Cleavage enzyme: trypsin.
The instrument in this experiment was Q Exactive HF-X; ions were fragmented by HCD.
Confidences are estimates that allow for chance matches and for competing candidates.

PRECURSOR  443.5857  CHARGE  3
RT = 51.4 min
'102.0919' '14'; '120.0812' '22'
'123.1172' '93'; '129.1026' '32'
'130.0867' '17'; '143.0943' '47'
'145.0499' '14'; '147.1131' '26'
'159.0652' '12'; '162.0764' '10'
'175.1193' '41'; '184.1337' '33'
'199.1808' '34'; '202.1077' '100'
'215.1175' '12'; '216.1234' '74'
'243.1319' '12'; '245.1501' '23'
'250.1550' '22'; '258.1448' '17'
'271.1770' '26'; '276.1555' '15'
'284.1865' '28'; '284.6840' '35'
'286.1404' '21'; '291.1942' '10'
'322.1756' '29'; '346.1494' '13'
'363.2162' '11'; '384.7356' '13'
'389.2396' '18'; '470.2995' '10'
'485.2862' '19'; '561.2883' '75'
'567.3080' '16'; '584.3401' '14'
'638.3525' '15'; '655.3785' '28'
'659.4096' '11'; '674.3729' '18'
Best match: KLIDNAIGDLEK, 0.99
Calculated monoisotopic mass: 1327.7347 Da
Mass error: +0.4 ppm
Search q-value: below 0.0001
Residues whose order the peaks leave open: K1-D4, G8-D9
Fragment matches:
y1-H2O: 129.10
y1-NH3: 130.09
y1: 147.11
y2-H2O: 258.14
y2: 276.16
internal IGD: 286.14
b7²⁺: 384.74
y3: 389.24
b4: 470.30
y5: 561.29
b5: 584.34
b6-NH3: 638.35
b6: 655.38
y6: 674.37